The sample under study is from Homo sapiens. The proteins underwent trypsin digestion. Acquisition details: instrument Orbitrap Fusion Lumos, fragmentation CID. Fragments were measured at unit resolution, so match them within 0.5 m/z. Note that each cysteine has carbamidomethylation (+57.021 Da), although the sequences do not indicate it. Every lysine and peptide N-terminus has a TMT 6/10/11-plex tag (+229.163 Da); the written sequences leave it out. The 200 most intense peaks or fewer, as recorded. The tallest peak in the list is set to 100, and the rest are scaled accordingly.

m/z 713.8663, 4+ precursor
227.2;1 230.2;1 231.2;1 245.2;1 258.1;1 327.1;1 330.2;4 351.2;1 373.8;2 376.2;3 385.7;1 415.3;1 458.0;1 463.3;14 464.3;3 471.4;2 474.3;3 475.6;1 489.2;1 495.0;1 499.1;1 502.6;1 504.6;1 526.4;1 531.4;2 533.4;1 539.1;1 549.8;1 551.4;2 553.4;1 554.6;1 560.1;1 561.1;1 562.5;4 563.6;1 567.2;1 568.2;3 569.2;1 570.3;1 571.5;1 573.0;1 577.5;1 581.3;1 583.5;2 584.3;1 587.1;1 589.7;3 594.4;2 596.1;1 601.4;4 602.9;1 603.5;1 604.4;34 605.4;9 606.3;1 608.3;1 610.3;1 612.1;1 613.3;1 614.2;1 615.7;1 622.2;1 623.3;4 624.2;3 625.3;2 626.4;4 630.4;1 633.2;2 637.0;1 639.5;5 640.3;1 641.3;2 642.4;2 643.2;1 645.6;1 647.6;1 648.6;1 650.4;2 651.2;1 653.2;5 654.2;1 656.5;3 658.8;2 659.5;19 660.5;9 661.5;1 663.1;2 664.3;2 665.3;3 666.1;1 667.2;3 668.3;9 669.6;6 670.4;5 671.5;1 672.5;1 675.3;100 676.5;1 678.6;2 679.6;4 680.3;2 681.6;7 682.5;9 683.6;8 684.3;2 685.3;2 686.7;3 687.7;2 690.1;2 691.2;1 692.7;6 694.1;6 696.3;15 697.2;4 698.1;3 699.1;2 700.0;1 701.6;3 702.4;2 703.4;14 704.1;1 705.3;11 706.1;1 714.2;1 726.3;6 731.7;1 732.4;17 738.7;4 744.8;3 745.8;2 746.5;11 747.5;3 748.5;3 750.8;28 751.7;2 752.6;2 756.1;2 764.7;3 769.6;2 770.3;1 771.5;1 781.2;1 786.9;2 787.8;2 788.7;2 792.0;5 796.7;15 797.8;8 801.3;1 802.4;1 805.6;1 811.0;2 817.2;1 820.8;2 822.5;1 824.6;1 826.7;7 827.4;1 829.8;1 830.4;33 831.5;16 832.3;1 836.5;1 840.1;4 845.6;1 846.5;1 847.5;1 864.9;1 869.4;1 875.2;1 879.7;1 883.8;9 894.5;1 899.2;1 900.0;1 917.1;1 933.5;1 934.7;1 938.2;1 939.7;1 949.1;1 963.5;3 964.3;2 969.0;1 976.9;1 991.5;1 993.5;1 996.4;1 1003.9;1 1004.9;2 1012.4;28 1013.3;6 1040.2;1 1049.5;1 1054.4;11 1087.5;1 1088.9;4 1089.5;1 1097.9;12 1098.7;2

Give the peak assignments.
463.3	y2 +SK
562.5	y3 +V
659.5	y4 +P
746.5	y5 +S
796.7	y12²⁺
883.8	y14²⁺ +SS
963.5	y15²⁺ +C
1012.4	y16²⁺ +P
675.3	y16³⁺
750.8	y18³⁺ +PE
604.4	b4
830.4	b6 +PE
1054.4	b17²⁺
703.4	b17³⁺
1097.9	b18²⁺ +S
732.4	b18³⁺
464.3	y2 isotope
563.6	y3 isotope
605.4	b4 isotope
660.5	y4 isotope
747.5	y5 isotope
831.5	b6 isotope

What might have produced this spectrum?
#1 SATDPEPCSSPHRPQMVSPVSK: 99%

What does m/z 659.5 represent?
The peak at m/z 659.5 is assigned to y4, which represents the last 4 residues (PVSK), charge 1+.

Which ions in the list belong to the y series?
y2, y3, y4, y5, y12, y14, y15, y16 and y18.

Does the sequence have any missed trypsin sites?
No missed sites.

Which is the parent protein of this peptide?
Protein TMED8 (TMED8, Q6PL24), residues 54 to 75.